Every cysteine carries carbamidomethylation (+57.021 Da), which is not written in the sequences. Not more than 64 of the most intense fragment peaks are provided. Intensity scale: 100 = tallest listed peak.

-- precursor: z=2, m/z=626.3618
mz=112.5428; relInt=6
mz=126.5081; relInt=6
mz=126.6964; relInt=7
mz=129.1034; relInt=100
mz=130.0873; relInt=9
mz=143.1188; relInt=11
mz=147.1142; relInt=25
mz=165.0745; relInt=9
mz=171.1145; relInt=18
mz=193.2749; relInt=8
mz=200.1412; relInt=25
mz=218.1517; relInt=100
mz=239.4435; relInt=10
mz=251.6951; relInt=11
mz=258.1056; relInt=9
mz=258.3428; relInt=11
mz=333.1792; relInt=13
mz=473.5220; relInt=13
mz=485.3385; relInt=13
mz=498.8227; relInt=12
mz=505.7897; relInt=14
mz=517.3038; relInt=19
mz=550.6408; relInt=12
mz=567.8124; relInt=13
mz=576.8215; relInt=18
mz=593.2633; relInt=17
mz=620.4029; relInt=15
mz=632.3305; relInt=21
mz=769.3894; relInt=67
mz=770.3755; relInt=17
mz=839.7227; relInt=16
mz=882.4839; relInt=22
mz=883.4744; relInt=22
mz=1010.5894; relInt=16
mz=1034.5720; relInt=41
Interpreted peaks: 147.1142 -> y1, 218.1517 -> y2, 333.1792 -> y3, 517.3038 -> y5, 632.3305 -> y6, 769.3894 -> y7, 882.4839 -> y8, 505.7897 -> y9 2+, 1034.5720 -> b9, 129.1034 -> y1-H2O, 130.0873 -> y1-NH3, 200.1412 -> y2-H2O
Candidate: LQKLHDALDAK - 99%
Modifications: none
Formula: C55H94N16O17
Error: +8.6 ppm
Matched intensity: 61%
Backbone bonds with an ion: 8 of 10
Precursor neutral mass: 1250.709 Da

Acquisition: Sample from Homo sapiens. The fragmentation method was HCD.